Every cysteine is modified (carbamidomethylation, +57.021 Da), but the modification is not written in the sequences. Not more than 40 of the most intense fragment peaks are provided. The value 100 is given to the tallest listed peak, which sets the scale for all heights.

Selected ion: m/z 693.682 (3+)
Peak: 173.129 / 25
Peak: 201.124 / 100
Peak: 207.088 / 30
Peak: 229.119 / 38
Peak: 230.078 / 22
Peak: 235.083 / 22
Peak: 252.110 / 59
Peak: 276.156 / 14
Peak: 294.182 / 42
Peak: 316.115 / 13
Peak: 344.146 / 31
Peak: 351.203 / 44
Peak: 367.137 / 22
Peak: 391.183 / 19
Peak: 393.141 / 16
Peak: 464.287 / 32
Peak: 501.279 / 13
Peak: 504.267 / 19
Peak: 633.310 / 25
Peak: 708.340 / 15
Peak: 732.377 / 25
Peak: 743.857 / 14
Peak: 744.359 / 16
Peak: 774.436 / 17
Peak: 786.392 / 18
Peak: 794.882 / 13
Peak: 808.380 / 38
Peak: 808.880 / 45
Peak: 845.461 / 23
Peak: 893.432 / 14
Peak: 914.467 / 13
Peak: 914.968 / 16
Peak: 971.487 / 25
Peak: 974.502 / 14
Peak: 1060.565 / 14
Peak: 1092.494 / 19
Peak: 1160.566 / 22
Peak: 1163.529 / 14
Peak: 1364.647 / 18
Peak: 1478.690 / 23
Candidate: HNDYFSVRPEIGAELGFK, very strong
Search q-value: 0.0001; Protein: Autotransporter beta-domain protein (HMPREF0397_1159, D5RD74); Location: 2228-2245; Species: Fusobacterium nucleatum; Stretches of unproven order: Y4-R8, P9-G12, F17-K18
Marked peaks: 252.110 (b2), 808.880 (b14++ isotope), 351.203 (y3), 294.182 (y2), 808.380 (b14++), 464.287 (y4), 971.487 (y17++), 235.083 (b2-NH3), 367.137 (b3), 744.359 (b13++ isotope), 914.968 (y16++ isotope), 393.141 (internal-NDY), 708.340 (b12++), 743.857 (b13++), 1060.565 (y10), 893.432 (b16++), 914.467 (y16++)

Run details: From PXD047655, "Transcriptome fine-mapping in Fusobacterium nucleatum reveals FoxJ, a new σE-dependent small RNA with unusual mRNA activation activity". Source organism: Fusobacterium nucleatum subsp. nucleatum ATCC 23726. Conditions of this sample: strain: ATCC 23726; material: cells; genome: NZ_CP028109.1. Protease used: trypsin. The measurements used Orbitrap Fusion as the mass spectrometer and HCD for fragmentation.